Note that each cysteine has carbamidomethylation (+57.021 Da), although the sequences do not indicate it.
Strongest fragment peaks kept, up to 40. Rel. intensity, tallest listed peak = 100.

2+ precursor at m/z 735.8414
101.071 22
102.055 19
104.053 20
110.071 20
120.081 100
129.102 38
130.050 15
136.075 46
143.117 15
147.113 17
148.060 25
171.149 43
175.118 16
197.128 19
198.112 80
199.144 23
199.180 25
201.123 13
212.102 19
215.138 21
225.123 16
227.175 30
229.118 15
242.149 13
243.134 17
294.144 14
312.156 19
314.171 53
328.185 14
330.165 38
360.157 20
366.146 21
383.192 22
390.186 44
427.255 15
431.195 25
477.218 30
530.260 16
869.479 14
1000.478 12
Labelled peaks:
| m/z | ion |
|---|---|
| 148.060 | y1 |
| 390.186 | y2 |
| 477.218 | y3 |
| 199.144 | b2 |
| 314.171 | b3 |
| 427.255 | b4 |
| 130.050 | y1-18 |
| 171.149 | a2 |
| 328.185 | int(VDL) |
| 360.157 | int(DLM) |
| 366.146 | int(MAY) |
| 431.195 | int(DLMA) |
| 102.055 | imm. E |
| 104.053 | imm. M |
| 136.075 | imm. Y |
First choice: VVDLMAYMASK[Glutaryl]E
Conf.: strong
PTMs: glutarylation on K11; Mass error: -6.8 ppm; Share of listed intensity explained: 40%; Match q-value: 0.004; Measured neutral mass: 1469.668 Da; Stretches of unproven order: M5-A9

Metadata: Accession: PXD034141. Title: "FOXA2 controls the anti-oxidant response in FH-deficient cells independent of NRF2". Sample organism: Mus musculus. Conditions of this sample: strain: Fh1-/- clone 1 cell line; material: cells; genotype: Fh1 knockout; time: 48 hours culture; extract: RIME immunoprecipitation, on-bead tryptic digest. Peptides were generated by digestion with trypsin. Fragmentation: HCD; instrument: Q Exactive HF.